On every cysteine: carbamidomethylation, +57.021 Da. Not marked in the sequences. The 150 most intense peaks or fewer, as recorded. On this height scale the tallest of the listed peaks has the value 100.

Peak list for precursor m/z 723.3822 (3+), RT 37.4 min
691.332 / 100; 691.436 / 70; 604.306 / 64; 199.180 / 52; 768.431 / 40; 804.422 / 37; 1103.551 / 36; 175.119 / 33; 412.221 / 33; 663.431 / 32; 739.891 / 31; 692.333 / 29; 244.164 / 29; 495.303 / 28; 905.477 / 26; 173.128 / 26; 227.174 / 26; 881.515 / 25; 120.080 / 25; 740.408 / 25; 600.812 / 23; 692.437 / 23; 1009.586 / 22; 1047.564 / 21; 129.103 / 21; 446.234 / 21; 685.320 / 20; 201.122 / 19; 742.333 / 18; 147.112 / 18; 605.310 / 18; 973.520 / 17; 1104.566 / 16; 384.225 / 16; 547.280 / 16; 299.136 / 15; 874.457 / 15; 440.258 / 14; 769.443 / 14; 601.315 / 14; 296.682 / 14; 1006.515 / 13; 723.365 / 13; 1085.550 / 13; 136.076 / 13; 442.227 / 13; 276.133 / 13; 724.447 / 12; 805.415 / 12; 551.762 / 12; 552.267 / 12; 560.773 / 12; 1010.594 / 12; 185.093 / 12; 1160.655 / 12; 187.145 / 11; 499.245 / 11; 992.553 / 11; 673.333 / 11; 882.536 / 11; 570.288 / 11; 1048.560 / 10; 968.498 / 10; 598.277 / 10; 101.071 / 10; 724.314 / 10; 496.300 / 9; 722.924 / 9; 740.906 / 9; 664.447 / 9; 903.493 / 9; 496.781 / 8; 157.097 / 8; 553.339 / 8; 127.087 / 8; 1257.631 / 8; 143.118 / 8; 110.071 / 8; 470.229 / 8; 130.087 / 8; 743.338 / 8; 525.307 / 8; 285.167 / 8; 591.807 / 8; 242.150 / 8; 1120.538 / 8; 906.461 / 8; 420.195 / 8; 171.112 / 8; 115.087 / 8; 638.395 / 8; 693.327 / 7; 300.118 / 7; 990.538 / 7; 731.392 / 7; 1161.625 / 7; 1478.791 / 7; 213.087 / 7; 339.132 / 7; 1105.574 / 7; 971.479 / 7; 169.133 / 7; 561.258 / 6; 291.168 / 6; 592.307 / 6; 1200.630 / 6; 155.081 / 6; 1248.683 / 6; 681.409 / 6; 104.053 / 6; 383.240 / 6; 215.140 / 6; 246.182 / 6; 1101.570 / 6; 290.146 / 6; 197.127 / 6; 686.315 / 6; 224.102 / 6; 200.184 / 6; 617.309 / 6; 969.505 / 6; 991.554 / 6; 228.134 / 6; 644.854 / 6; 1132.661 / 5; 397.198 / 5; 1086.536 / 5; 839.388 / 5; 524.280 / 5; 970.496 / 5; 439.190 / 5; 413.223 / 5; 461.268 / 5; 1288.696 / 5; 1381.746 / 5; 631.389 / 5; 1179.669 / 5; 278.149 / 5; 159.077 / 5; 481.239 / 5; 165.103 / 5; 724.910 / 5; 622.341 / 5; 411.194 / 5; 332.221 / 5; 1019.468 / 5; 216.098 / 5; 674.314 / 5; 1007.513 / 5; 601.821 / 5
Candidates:
1) LLPSGGISADGPPTTLSGTGVDR	99%
Modifications: none
Cleavages seen: 15 of 22
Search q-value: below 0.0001
Precursor neutral mass: 2167.125 Da
Order not shown by the fragments: P3-G6, S8-D10, G20-V21
What each peak is: 175.119 -> y1, 290.146 -> y2, 446.234 -> y4, 547.280 -> y5, 604.306 -> y6, 691.332 -> y7, 804.422 -> y8, 905.477 -> y9, 1006.515 -> y10, 1103.551 -> y11, 1200.630 -> y12, 600.812 -> y12++, 1257.631 -> y13, 971.479 -> y21++, 227.174 -> b2, 525.307 -> b6, 638.395 -> b7, 968.498 -> b11, 673.333 -> y7-H2O, 674.314 -> y7-NH3, 1085.550 -> y11-H2O, 1086.536 -> y11-NH3, 591.807 -> y12-H2O++, 1047.564 -> b12-H2O, 199.180 -> a2, 216.098 -> GTG internal, 228.134 -> GGI internal, 299.136 -> PSGG internal, 412.221 -> PSGGI internal, 200.184 -> a2 isotope, 413.223 -> PSGGI internal isotope, 592.307 -> y12-H2O++ isotope, 601.315 -> y12++ isotope, 601.821 -> y12++ 2nd isotope, 605.310 -> y6 isotope, 692.333 -> y7 isotope, 969.505 -> b11 isotope, 1007.513 -> y10 isotope, 1048.560 -> b12-H2O isotope

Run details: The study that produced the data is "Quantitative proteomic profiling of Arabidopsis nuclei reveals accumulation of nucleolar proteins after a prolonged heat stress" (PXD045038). The sample comes from Arabidopsis thaliana. Conditions of this sample: strain: Col-0; material: seedling nuclei; time: 15-day-old seedlings; medium: MS medium with 1% sucrose; extract: nuclear protein extract. Proteins were digested with trypsin. Instrument = Q Exactive Plus.